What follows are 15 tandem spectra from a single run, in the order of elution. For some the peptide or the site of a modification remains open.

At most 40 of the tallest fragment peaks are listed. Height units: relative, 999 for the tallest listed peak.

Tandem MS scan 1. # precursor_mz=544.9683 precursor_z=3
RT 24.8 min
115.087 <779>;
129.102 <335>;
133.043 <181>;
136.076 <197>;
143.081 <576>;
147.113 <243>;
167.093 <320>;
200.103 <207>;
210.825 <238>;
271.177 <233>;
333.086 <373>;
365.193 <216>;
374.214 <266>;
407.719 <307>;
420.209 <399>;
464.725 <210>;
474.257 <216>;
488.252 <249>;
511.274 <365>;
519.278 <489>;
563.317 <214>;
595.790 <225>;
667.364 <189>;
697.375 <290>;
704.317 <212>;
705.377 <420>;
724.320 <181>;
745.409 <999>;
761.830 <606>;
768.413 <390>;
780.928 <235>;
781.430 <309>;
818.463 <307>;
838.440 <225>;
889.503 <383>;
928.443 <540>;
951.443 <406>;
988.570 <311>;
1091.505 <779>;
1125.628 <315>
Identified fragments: -
Assignment: unidentified
Part of the spectrum fits: INGC[Carbamidomethyl]VYC[Carbamidomethyl]ASVHAQR/3 at m/z 545.59, with y3 374.214, y4 511.274, y6 697.375, y7 768.413, y8 928.443, y9 1091.505

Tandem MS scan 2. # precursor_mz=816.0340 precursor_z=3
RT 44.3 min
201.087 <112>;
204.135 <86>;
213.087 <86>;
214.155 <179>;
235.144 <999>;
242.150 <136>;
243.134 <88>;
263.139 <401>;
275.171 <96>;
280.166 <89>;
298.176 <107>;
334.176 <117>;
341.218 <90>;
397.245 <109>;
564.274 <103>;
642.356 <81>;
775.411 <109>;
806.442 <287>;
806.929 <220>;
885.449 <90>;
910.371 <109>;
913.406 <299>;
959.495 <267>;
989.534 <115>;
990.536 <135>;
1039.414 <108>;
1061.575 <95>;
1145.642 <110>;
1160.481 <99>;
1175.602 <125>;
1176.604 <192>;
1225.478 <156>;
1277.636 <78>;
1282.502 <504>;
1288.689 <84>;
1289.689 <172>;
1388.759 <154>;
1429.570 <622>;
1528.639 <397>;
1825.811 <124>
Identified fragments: -
Assignment: unknown

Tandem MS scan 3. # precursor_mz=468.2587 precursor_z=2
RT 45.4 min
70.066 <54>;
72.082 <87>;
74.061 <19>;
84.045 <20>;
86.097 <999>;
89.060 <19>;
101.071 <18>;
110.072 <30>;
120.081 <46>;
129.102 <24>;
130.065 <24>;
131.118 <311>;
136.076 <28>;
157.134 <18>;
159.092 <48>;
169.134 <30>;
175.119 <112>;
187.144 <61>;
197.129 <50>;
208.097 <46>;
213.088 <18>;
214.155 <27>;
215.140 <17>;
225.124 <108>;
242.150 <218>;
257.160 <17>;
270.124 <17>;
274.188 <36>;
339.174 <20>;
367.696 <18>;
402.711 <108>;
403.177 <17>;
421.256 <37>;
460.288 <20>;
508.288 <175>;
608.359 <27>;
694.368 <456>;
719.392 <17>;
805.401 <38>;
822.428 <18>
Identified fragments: -
Assignment: unidentified

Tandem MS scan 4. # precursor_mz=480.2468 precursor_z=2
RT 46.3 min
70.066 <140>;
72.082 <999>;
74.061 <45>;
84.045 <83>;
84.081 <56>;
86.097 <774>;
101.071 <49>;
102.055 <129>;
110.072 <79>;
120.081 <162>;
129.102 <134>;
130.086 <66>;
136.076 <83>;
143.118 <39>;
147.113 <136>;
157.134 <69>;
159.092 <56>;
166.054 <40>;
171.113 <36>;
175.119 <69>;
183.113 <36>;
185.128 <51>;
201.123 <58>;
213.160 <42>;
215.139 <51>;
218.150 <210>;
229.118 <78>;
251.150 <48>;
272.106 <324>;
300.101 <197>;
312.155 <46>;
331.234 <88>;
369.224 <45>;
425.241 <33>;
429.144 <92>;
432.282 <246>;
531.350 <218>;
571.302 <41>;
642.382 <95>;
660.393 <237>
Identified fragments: -
Assignment: not identified

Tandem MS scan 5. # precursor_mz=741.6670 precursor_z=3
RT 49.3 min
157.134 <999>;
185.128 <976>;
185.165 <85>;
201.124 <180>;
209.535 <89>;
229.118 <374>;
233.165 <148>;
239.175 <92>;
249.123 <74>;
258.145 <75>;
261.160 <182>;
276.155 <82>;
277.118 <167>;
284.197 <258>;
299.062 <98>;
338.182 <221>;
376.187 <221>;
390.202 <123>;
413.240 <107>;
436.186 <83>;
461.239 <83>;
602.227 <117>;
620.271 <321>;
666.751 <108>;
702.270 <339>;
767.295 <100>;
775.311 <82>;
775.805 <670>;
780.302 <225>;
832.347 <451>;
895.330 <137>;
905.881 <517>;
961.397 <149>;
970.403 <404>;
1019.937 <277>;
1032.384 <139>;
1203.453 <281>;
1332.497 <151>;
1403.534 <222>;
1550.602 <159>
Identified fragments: -
Assignment: no confident match

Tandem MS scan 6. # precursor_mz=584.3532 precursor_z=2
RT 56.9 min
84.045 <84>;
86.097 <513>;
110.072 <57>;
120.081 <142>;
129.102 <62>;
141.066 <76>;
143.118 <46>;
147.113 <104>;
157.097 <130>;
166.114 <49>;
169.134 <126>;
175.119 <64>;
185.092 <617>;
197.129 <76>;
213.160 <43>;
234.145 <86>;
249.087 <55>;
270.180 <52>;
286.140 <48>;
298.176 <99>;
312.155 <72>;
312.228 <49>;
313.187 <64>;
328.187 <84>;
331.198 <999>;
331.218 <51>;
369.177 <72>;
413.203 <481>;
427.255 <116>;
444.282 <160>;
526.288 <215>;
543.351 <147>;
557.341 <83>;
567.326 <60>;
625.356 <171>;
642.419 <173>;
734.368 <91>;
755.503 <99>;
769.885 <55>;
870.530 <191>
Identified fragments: -
Assignment: none found

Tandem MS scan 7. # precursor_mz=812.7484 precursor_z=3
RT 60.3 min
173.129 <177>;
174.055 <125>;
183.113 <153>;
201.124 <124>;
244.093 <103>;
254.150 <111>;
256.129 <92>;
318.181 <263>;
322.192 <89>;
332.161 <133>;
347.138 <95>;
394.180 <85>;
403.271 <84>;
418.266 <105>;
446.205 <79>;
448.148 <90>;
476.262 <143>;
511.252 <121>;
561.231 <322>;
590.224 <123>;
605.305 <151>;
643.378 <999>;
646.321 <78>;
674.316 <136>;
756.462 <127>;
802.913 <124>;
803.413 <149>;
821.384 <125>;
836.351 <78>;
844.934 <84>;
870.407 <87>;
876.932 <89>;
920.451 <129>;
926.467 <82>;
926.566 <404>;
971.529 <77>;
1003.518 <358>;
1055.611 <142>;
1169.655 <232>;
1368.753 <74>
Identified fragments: -
Assignment: no peptide assigned

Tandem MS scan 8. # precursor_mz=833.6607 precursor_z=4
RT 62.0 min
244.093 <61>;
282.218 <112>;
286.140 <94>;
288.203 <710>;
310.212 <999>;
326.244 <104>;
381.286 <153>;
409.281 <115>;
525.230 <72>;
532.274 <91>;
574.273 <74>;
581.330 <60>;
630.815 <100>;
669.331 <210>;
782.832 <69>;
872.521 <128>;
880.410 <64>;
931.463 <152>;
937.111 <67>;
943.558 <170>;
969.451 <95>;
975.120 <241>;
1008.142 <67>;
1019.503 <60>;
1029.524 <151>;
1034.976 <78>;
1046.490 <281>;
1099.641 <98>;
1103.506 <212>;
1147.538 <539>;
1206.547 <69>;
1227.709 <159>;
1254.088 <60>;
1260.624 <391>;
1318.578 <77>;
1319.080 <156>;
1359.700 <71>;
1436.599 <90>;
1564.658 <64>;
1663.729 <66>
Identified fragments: -
Assignment: unknown

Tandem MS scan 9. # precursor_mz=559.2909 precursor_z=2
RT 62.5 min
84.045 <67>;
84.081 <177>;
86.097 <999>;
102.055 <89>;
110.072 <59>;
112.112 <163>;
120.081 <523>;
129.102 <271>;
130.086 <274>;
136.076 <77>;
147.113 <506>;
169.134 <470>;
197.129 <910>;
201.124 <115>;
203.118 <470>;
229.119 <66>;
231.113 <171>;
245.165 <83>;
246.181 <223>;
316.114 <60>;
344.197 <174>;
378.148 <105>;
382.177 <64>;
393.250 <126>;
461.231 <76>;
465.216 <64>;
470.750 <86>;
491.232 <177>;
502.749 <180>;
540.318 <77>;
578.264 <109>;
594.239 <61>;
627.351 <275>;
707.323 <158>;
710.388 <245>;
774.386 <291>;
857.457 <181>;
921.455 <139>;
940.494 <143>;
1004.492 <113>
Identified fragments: -
Assignment: not identified

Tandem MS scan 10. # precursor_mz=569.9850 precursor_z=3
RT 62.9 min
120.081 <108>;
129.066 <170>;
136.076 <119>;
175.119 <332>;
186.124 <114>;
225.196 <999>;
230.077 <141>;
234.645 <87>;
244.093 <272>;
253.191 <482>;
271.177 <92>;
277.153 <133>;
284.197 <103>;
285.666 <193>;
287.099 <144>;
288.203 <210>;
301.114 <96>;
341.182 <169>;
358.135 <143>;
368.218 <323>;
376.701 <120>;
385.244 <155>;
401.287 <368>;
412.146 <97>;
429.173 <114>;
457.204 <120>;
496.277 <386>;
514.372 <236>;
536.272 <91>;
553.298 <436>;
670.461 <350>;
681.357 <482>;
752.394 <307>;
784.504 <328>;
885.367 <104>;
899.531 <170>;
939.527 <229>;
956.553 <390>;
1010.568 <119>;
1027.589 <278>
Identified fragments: -
Assignment: unassigned

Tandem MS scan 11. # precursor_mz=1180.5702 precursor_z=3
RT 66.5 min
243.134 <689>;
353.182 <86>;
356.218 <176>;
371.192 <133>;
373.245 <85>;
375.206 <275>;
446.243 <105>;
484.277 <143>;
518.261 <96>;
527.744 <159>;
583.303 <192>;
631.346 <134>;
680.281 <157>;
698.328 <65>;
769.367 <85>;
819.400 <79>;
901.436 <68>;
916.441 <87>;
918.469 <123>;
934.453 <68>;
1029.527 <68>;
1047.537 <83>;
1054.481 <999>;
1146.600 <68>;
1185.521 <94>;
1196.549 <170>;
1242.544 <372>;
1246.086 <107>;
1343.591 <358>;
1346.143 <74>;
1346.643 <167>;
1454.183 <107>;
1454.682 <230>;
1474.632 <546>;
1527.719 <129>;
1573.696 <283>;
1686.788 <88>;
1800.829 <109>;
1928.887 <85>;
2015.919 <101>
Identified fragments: -
Assignment: no confident match
Part of the spectrum fits: IELQFSESLVTQFSGANLVMTGMPGMADHAPMK/3 at m/z 1179.90, with b2 243.134, b3 356.218, y3 375.206, y4 446.243, b4 484.277, y5 583.303, b5 631.346, y6 698.328, y7 769.367, b8 934.453, b9 1047.537, y10 1054.481, b10 1146.600, y11 1185.521, y12 1242.544, y13 1343.591, y14 1474.632, y15 1573.696, y16 1686.788, y17 1800.829, y19 1928.887, y20 2015.919

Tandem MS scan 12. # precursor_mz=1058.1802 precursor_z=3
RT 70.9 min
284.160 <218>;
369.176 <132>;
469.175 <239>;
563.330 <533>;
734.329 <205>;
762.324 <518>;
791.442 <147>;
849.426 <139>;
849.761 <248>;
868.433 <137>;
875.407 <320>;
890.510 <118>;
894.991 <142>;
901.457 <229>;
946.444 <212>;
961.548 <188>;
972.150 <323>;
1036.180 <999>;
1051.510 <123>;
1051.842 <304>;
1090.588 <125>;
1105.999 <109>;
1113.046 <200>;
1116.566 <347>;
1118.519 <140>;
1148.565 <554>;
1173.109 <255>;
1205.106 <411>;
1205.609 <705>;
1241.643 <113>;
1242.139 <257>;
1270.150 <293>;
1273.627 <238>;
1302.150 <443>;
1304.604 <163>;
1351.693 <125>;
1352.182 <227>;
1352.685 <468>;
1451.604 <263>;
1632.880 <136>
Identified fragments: -
Assignment: no reliable match

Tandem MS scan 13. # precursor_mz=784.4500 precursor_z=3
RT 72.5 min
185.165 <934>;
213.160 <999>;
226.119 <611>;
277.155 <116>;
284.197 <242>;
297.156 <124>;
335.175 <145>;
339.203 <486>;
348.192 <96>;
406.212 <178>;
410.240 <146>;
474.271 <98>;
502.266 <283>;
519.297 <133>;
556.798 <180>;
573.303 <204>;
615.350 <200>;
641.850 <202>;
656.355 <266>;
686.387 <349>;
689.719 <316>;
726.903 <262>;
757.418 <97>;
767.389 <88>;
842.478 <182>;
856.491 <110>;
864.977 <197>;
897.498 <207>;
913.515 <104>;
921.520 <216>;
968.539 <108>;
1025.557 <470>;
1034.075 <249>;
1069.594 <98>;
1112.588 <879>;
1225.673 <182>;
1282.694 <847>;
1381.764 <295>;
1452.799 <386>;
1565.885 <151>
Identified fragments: -
Assignment: unidentified
Part of the spectrum fits: IVAPQLYIAVGISGAIQHLAGMK/3 at m/z 784.12, with b2 213.160, b3 284.197, y3 335.175, y4 406.212, y5 519.297, y6 656.355, y8 897.498, y9 968.539, y10 1025.557, y11 1112.588, y12 1225.673, y13 1282.694, y14 1381.764, y15 1452.799, y16 1565.885

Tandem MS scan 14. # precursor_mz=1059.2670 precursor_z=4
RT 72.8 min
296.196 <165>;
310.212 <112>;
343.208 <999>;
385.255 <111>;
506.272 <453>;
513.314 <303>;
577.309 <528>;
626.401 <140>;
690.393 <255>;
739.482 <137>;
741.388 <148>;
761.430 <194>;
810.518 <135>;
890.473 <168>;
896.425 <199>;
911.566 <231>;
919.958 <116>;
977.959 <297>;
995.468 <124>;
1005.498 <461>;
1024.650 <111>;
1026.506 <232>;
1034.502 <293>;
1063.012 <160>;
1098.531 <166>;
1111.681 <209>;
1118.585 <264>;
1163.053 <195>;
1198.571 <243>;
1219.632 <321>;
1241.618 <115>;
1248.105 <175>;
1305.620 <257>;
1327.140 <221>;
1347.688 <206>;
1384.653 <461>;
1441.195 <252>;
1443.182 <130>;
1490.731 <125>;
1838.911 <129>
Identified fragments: -
Assignment: not identified

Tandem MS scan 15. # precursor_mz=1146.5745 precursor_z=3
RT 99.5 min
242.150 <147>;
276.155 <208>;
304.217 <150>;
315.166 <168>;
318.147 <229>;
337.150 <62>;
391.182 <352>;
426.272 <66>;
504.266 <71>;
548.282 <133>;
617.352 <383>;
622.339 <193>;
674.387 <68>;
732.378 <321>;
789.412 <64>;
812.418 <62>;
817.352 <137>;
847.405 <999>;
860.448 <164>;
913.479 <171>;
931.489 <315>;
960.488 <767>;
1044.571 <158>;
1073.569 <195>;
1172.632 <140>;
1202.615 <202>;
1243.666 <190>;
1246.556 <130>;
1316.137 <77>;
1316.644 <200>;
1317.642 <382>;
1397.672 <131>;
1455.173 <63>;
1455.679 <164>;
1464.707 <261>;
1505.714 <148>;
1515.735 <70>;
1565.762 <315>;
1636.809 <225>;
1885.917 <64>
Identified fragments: -
Assignment: not identified

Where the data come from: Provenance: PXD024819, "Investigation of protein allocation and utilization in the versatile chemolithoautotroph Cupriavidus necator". The analysed material came from Cupriavidus necator H16. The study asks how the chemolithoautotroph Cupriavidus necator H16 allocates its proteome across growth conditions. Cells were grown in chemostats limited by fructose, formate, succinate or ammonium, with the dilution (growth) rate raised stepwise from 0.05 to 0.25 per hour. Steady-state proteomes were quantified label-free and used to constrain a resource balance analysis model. The sample: strain: H16 (DSM 428); genome: GCA_000009285.2; material: whole cells; setting: chemostat steady state; medium: minimal medium, ammonium limitation (fructose carbon source); dilution rate: 0.25 per hour. The digesting enzyme was trypsin. Measured on Q Exactive HF (HCD).